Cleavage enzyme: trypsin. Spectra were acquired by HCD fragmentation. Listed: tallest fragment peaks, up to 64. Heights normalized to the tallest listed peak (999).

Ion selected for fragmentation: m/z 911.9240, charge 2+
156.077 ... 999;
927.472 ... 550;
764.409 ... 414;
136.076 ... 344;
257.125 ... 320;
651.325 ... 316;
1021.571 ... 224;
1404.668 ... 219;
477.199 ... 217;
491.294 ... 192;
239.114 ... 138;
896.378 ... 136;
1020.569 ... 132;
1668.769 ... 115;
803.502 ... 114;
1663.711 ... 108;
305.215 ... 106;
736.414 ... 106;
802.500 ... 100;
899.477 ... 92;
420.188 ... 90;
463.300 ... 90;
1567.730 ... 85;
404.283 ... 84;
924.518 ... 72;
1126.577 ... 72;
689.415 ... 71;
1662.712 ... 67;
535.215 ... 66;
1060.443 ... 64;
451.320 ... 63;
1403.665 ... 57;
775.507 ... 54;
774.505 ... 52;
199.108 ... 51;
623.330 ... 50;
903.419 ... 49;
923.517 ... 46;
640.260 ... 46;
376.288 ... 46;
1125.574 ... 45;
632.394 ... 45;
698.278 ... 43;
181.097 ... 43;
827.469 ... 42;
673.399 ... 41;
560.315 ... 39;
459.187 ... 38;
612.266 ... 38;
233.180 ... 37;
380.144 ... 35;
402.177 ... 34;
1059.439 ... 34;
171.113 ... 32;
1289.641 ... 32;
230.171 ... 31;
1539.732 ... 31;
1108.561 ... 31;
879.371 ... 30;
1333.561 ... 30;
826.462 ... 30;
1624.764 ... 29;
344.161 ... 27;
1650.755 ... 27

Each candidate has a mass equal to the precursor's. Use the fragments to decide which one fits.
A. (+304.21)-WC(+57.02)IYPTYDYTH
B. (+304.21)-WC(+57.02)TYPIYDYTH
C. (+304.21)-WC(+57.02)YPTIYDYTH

(+304.21)-WC(+57.02)IYPTYDYTH, option A. Matched ions (b and y): 13 for A, 9 for B and 9 for C.

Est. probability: 99%
Fragment matches: 136.076 immonium Y, 156.077 y1+, 171.113 internal PT-CO, 181.097 internal PT-H2O, 199.108 internal PT, 239.114 y2-H2O+, 257.125 y2+, 305.215 cleaved tag, 380.144 internal TYD, 402.177 y3-H2O+, 420.188 y3+, 463.300 a1+, 477.199 internal PTYD, 491.294 b1+, 535.215 y4+, 623.330 a2+, 640.260 internal PTYDY, 651.325 b2+, 698.278 y5+, 736.414 a3+, 764.409 b3+, 896.378 y7+, 899.477 a4+, 903.419 parent-NH3++, 927.472 b4+, 1059.439 y8+, 1125.574 b6+, 1403.665 b8+